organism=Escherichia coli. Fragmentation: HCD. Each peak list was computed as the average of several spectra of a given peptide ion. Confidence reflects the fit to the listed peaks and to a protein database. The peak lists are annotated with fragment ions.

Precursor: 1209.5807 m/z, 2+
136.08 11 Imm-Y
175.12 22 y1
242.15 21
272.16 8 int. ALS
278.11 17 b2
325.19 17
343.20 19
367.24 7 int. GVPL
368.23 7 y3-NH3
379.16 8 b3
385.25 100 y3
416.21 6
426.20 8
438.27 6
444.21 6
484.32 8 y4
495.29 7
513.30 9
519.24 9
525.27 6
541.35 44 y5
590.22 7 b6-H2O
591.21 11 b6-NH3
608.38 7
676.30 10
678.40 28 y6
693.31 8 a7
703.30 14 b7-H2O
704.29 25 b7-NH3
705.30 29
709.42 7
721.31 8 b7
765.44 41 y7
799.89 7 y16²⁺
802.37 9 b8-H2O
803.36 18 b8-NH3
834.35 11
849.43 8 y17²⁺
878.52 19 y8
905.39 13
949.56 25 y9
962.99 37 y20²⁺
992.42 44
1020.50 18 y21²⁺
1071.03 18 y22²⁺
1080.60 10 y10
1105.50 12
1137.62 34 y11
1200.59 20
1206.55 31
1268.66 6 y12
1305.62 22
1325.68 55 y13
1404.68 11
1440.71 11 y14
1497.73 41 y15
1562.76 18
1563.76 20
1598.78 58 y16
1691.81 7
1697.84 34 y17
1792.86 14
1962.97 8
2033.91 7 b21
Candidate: YNTN[Deamidated]GGIVTGDGMGMALSHGVPLR - 0.99
PTMs: deamidation on N4; Elemental formula: C102H164N30O34S2; Calculated monoisotopic mass: 2417.1468 Da; Matched intensity: 67%; Taxon: Escherichia coli